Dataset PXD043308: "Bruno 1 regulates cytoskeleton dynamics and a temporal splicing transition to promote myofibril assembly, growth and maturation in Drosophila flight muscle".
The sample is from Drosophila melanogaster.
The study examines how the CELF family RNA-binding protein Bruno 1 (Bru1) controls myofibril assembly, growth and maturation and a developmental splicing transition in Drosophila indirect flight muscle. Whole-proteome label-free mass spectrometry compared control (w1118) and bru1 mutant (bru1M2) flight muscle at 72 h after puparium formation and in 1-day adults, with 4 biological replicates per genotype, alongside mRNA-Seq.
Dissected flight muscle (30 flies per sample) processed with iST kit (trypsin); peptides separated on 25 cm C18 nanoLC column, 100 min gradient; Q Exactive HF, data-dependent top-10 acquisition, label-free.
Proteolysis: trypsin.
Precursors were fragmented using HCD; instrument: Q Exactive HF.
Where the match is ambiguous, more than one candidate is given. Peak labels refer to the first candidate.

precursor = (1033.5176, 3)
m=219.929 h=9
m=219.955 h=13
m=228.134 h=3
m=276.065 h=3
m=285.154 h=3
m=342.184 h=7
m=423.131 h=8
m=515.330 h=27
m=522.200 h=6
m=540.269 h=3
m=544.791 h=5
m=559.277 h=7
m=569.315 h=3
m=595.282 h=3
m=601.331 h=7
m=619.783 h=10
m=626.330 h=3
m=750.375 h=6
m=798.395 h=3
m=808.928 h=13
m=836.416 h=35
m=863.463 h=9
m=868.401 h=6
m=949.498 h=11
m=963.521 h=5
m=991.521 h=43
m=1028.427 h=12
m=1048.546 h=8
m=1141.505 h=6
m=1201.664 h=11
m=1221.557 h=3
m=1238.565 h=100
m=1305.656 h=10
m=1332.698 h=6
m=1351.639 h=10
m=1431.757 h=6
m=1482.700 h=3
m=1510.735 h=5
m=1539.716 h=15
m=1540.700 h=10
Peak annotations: y4 = 595.282; y6 +SW = 868.401; y7 +C(+57.02) = 1028.427; y8 +L = 1141.505; y9 +P = 1238.565; y9(2+) = 619.783; y10 +I = 1351.639; y11 +M = 1482.700; y12 +G = 1539.716; b6 = 750.375; b7 +L = 863.463; b8 +Q = 991.521; b9(2+) +P = 544.791; b10 +I = 1201.664; b10(2+) = 601.331; b11 +M = 1332.698; b12 +V = 1431.757; b14(2+) +QG = 808.928; y9-NH3 = 1221.557; a8 = 963.521; int(VQ) = 228.134; int(VQG) = 285.154; int(PIM) = 342.184; int(PIMVQ) = 569.315; int(PIMVQG) = 626.330
Assignment: LIEHQELQPIMVQGMIPLC(+57.02)SWQYER
Estimated probability: 0.99
Formula: C138H216N36O39S3
Theoretical neutral mass: 3097.5188 Da
Mass error: +3.9 ppm
Share of listed intensity explained: 65%
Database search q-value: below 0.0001
Source protein: carnitine O-palmitoyltransferase (whd, Q9V3K9)
Protein positions: 285-309
Taxon: Drosophila melanogaster
Order not shown by the fragments: L1-E6, S20-W21, Q22-R25